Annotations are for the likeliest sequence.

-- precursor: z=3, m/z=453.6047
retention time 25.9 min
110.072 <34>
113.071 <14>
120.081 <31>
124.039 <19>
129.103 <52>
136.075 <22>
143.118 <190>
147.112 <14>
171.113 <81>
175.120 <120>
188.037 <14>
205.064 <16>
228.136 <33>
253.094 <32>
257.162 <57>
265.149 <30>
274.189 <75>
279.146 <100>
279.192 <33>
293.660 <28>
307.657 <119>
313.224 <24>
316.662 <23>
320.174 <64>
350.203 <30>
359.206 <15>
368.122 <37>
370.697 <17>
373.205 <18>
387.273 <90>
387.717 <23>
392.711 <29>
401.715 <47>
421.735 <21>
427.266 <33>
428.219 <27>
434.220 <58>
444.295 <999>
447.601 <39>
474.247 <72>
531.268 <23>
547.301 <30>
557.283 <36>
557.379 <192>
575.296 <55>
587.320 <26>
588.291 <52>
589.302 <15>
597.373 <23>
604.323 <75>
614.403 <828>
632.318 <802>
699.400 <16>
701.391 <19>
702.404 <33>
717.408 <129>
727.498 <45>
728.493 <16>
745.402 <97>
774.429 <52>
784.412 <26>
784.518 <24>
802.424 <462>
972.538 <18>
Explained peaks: 175.120: y1+ +R | 274.189: y2+ +V | 387.273: y3+ +I | 444.295: y4+ +G | 557.379: y5+ +L | 279.192: y5++ | 614.403: y6+ +G | 320.174: b2+ +RY | 474.247: b4+ +PG | 575.296: b5+ +T | 632.318: b6+ +G | 316.662: b6++ | 745.402: b7+ +L | 373.205: b7++ | 802.424: b8+ +G | 401.715: b8++ | 972.538: b10+ +LG | 257.162: y2-NH3+ | 427.266: y4-NH3+ | 597.373: y6-NH3+ | 557.283: b5-H2O+ | 279.146: b5-H2O++ | 307.657: b6-H2O++ | 784.412: b8-H2O+ | 392.711: b8-H2O++ | 547.301: a5+ | 604.323: a6+ | 717.408: a7+ | 774.429: a8+ | 447.601: p-H2O+++ | 143.118: internal-GL-CO | 171.113: internal-GL | 228.136: internal-GLG | 136.075: imm(Y)
Peptide matches:
1. RYPGTGLGLGIVR 99%
Mods: none
Elemental formula: C61H103N19O16
Calculated mass: 1357.7830 Da
Mass error: +6.8 ppm
Matched intensity: 86%
Bonds covered: 10 of 12
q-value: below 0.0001
From protein: Sensory/regulatory protein RpfC (DVU_3045, Q726R1)
Position in protein: 758-770
Measured neutral mass: 1357.792 Da
Residues whose order the peaks leave open: R1-Y2, P3-G4

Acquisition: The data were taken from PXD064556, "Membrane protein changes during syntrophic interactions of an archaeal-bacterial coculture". The study's record names Nitratidesulfovibrio vulgaris str. Hildenborough and Methanococcus maripaludis S2. Sample details: material: whole cells; medium: CCMA medium, anaerobic, 37 °C; time: stationary phase. Peptides were produced with trypsin as the protease. Instrument: Orbitrap Exploris 480 (fragmentation by HCD).